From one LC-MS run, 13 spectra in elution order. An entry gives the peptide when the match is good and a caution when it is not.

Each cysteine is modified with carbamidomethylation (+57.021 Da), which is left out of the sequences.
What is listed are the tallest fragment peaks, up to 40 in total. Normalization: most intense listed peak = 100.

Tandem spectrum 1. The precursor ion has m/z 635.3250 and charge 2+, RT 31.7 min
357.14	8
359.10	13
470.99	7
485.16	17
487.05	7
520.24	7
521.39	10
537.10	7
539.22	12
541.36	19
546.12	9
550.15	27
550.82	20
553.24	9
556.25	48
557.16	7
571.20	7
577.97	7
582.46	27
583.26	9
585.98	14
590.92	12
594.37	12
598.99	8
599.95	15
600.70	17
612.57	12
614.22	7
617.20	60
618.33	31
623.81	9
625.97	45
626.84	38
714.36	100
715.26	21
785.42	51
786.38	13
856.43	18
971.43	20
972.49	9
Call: VAQDAAPEEALR (confidence 99%)
What each peak is: y6 at 714.36, y5 at 617.20, y7 at 785.42, b6 at 556.25, p-H2O 2+ at 625.97, y5 isotope at 618.33, y10 2+ at 550.15, y6 isotope at 715.26, y9 at 971.43, y8 at 856.43, b5 at 485.16, y11 2+ at 585.98, y7 isotope at 786.38, y3 at 359.10, b6-NH3 at 539.22, y9 isotope at 972.49, b6 isotope at 557.16

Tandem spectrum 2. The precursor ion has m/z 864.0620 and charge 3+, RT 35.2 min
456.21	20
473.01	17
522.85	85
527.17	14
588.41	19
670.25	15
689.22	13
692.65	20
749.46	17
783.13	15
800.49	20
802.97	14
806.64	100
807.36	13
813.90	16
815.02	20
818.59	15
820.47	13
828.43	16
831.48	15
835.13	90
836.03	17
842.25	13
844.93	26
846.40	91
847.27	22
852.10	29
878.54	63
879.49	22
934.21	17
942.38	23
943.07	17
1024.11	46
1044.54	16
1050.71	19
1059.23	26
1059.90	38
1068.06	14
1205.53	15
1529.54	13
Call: ENTQAYQSGPPNQMPPHDAAPPSR (confidence 90%)
What each peak is: y15 2+ at 806.64, y16 2+ or b7 at 835.13, y10 2+ at 522.85, y17 2+ at 878.54, y19 2+ at 1024.11, y20 2+ at 1059.90, y18 2+ at 942.38, y4 at 456.21, y11 2+ at 588.41, b4 at 473.01, y10 at 1044.54, y22 3+ at 783.13, y5 at 527.17, b20 2+ at 1068.06, a7 at 807.36, b6-H2O at 689.22

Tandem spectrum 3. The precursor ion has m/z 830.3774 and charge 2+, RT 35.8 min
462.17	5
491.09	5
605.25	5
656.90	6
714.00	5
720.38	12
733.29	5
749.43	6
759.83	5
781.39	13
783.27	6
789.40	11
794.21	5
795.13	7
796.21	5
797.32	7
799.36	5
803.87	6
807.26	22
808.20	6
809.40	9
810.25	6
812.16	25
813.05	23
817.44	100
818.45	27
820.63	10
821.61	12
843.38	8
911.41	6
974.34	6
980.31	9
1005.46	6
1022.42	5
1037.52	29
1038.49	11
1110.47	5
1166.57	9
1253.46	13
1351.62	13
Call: GYGESEGYPSQSGITK (confidence 90%)
What each peak is: y8 at 817.44, y10 at 1037.52, y8 isotope at 818.45, y12 at 1253.46, p-H2O 2+ at 821.61, y7 at 720.38, y10 isotope at 1038.49, y11 at 1166.57, y9 at 980.31, b8 at 843.38, b6-H2O at 605.25, y8-H2O at 799.36

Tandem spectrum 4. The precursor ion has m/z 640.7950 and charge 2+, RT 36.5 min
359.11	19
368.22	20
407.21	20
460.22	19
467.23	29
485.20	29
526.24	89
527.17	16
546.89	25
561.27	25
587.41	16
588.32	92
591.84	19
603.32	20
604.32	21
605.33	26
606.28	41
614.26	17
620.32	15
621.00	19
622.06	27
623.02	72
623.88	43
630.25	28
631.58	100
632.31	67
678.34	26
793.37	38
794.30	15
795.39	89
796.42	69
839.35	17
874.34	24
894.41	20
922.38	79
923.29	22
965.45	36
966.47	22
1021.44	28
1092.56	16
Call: GMAVEDPSSPYK (confidence 99%)
What each peak is: p-H2O 2+ at 631.58, y8 at 922.38, y7 at 793.37, y9 at 1021.44, y6 at 678.34, y10 2+ at 546.89, b9 at 874.34, y8 isotope at 923.29, b6 at 603.32, y3 at 407.21, a5 at 460.22, b4 at 359.11, y10 at 1092.56, y7 isotope at 794.30

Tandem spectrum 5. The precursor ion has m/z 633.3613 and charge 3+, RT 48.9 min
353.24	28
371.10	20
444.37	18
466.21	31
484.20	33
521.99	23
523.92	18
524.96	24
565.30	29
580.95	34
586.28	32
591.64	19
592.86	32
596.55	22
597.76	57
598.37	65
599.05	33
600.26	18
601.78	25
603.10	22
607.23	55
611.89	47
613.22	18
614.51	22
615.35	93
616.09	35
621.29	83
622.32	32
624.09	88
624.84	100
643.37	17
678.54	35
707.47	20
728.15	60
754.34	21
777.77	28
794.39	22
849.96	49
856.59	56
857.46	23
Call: VSSAVVAIENKPGGILTSR (confidence 90%)
What each peak is: b12 2+ at 598.37, y14 2+ at 728.15, y17 2+ or b9 at 856.59, y13 2+ at 678.54, y11 2+ at 586.28, y15 2+ at 777.77, y10 2+ at 521.99, b7 at 614.51, b5 at 444.37

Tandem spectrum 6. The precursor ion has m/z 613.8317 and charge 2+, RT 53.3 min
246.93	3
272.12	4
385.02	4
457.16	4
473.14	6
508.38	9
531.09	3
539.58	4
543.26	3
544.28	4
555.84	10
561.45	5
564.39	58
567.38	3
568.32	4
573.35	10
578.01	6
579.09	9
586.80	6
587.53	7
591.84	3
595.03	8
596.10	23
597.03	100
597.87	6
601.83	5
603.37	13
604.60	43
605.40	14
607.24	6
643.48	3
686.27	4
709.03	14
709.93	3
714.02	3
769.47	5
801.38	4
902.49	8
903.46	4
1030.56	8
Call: VPGATDLGLMPR (confidence 99%)
What each peak is: y11 2+ at 564.39, p-H2O 2+ at 604.60, y5 at 573.35, y10 at 1030.56, y8 at 902.49, y8 isotope at 903.46, y2 at 272.12, y7 at 801.38

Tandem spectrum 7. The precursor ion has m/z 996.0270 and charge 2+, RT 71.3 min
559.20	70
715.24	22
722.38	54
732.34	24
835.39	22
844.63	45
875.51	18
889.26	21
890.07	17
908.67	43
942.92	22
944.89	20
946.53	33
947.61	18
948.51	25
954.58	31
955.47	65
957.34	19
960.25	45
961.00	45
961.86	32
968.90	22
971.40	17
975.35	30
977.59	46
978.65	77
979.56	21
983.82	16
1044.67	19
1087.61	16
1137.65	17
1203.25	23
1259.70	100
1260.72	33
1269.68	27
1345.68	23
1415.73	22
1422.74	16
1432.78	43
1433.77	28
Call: LQVNNYPTLLLYPAEDK (confidence 90%)
What each peak is: y11 at 1259.70, y5 at 559.20, y6 at 722.38, b12 at 1432.78, y11 isotope at 1260.72, b12 isotope at 1433.77, b11 at 1269.68, y8 at 948.51, b6 at 732.34, b6-NH3 at 715.24, b12-NH3 at 1415.73, y7 at 835.39, y15 2+ at 875.51, y12 at 1422.74

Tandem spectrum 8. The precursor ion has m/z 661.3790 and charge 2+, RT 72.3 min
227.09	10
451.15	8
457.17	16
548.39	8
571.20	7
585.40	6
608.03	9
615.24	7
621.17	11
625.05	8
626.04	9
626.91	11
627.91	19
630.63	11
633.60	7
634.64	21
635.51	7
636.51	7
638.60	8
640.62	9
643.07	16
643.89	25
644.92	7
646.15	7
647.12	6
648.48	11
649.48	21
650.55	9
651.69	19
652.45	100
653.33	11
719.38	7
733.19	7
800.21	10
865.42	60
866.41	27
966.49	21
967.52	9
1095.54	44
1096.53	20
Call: LLETPVFAYLR (confidence 99%)
What each peak is: p-H2O 2+ at 652.45, y7 at 865.42, y9 at 1095.54, y7 isotope at 866.41, y8 at 966.49, y9 isotope at 1096.53, b4 at 457.17, b2 at 227.09, y8 isotope at 967.52, y3 at 451.15, y9 2+ at 548.39

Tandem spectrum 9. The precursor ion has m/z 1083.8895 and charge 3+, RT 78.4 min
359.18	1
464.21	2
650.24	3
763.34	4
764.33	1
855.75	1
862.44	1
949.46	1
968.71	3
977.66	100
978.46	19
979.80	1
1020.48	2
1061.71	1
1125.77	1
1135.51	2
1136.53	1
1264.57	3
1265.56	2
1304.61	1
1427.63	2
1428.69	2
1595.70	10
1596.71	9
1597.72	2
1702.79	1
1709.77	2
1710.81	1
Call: GQDATGEEVIKPYTPTTLDSDLGNFQLVIK (confidence 60%)
What each peak is: nothing assigned

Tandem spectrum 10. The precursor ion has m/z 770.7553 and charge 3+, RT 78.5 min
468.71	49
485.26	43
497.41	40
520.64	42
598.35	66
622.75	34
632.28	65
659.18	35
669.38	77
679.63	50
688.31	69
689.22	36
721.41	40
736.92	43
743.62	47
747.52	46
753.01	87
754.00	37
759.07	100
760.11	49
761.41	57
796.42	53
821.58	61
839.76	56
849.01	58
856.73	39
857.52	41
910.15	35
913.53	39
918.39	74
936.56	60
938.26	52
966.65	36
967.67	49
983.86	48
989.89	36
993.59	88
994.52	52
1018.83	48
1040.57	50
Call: SFAAVGVDPAVM(+15.99)GVGPAVAIPAAVK (confidence 90%)
What each peak is: y11 at 993.59, y7 at 669.38, b15 2+ at 688.31, y6 at 598.35, b7 at 632.28, b18 2+ at 821.58, y10 at 936.56, y11 isotope at 994.52, y21 2+ at 967.67, y5 at 485.26, b20 2+ at 913.53

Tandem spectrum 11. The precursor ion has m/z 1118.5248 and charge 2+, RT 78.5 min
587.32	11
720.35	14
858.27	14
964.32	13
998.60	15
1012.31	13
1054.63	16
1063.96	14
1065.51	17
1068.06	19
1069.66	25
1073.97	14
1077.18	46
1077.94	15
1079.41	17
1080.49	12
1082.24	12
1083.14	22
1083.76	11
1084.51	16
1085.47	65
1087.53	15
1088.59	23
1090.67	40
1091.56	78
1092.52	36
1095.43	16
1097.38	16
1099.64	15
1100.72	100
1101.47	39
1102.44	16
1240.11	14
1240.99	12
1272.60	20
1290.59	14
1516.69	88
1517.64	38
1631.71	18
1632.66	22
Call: GTLGYLDPEYYMTQQLSEK (confidence 80%); GTLGYLDPEYYMSQQLTEK (confidence 10%)
What each peak is, assuming the first: y12 at 1516.69, b10-H2O at 1091.56, y12 isotope at 1517.64, b10-H2O isotope at 1092.52, b14 at 1632.66, b11 at 1272.60, y13 at 1631.71, y10 at 1290.59, b7 at 720.35, y8 at 964.32, b6-H2O or y5-NH3 at 587.32

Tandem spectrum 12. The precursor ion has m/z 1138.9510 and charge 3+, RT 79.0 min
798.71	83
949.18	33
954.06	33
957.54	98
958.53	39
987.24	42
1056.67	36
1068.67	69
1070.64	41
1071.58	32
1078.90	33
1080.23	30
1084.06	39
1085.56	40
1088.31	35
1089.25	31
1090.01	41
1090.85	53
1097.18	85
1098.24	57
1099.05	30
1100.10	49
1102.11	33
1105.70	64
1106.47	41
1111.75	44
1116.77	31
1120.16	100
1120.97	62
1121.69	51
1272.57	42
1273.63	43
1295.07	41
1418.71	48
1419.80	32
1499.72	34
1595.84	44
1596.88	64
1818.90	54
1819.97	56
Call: IVLAASGVDHDELVSIAEPLLSDIPTATGTGKPK (confidence 60%)
What each peak is: y10 at 957.54, y16 at 1595.84, y13 at 1272.57, y11 at 1070.64, y25 2+ at 1295.07, y10 isotope at 958.53, y11 isotope at 1071.58

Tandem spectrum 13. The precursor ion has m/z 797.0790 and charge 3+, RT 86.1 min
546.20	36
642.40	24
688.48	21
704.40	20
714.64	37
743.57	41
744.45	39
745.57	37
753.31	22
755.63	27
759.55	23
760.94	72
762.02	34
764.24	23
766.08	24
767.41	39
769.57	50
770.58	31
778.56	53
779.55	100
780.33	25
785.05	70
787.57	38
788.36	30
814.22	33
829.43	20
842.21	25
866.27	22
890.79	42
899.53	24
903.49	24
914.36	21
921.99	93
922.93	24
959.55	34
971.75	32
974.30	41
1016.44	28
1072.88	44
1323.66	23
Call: YGLEVGLTNYAAAYCTGLLLAR (confidence 90%)
What each peak is: b20 2+ at 1072.88, y7 at 743.57, b18 2+ at 959.55, b19 2+ at 1016.44, y8 at 903.49, y6 at 642.40, b13 at 1323.66, y17 2+ at 914.36, y15 2+ at 829.43, a7 at 704.40

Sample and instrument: Enzyme used for proteolysis: trypsin. MS2 fragmentation method: CID. Fragment m/z values are accurate only to about 0.5.